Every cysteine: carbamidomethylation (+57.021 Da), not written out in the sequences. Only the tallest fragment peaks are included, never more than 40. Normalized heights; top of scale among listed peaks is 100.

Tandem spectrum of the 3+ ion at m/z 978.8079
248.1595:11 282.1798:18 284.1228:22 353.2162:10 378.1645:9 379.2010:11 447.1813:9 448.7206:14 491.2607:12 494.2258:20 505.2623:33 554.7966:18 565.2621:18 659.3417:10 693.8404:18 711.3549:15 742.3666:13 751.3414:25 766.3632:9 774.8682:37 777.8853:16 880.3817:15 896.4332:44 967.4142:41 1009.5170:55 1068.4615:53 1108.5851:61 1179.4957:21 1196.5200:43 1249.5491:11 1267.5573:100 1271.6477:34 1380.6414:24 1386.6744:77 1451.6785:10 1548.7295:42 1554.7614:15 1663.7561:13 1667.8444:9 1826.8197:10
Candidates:
* ALGGHFQGQLVYDPAIAQTSEWADMTK, confident, 99%
Chemical formula: C131H196N34O41S
Precursor error: +0.0 ppm
Matched intensity: 96%
Bonds covered: 18 of 26
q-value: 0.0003
Annotation: y11+ = 1267.5573; b13+ = 1386.6744; b11+ = 1108.5851; b10+ = 1009.5170; y9+ = 1068.4615; b9+ = 896.4332; y10+ = 1196.5200; y14+ = 1548.7295; y8+ = 967.4142; y14++ = 774.8682; b12+ = 1271.6477; b10++ = 505.2623; y6+ = 751.3414; y12+ = 1380.6414; int(DPA) = 284.1228; y10-NH3+ = 1179.4957; y4+ = 494.2258; b13++ = 693.8404; int(PAI) = 282.1798; y5+ = 565.2621; b11++ = 554.7966; b15++ = 777.8853; y7+ = 880.3817; b7+ = 711.3549; b15+ = 1554.7614; b9++ = 448.7206; y15+ = 1663.7561; b14++ = 742.3666; y3+ = 379.2010; y2+ = 248.1595; y11-H2O+ = 1249.5491; y16+ = 1826.8197; int(PAIA) = 353.2162; y13+ = 1451.6785; int(VYD) = 378.1645; b16+ = 1667.8444

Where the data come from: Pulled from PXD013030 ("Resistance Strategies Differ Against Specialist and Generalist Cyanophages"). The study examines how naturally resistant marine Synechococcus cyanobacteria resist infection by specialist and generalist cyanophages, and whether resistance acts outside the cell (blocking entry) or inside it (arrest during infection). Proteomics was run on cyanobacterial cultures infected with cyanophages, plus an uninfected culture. The protein sample was treated with trypsin for digestion. Acquisition: HCD on Q Exactive.